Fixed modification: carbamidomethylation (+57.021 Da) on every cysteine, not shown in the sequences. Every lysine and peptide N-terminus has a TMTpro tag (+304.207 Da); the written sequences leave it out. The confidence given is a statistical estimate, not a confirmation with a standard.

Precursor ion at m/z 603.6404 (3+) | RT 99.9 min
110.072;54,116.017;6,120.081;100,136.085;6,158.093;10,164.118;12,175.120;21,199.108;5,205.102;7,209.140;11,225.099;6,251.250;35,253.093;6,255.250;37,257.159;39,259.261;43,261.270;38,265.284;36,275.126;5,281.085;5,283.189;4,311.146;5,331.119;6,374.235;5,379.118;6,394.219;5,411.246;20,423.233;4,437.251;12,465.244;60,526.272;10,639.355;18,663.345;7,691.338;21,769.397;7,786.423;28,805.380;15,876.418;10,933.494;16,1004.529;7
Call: CPENAFFLDHVR
Conf.: firm
Other possibilities: none in contention
Modified residues: only the fixed ones
Monoisotopic mass: 1807.9000 Da
Error: -0.4 ppm
Explained intensity: 63%
From protein: Unconventional myosin-Ic (Myo1c, A0A8C2M4C8)
Residues: 802-813
Taxon: Cricetulus griseus
Neutral mass: 1807.899 Da
Order taken from the database: P2-E3, H10-V11
Labelled peaks:
110.072,Imm-H
120.081,Imm-F
158.093,y1-NH3
175.120,y1
225.099,internal DH-CO
253.093,internal DH
257.159,y2-NH3
394.219,y3-NH3
411.246,y3
437.251,a1
465.244,b1
526.272,y4
639.355,y5
663.345,a3
691.338,b3
769.397,y6-NH3
786.423,y6
805.380,b4
876.418,b5
933.494,y7
1004.529,y8

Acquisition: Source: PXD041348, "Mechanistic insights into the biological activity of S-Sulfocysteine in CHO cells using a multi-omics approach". Species of origin: Cricetulus griseus. Conditions of this sample: run type: fraction series; strain: CHO-K1 GS; material: cells; extract: tryptic peptides, high pH reversed-phase fraction; fraction: fraction 3. Cleavage enzyme: trypsin. The instrument used was timsTOF Pro.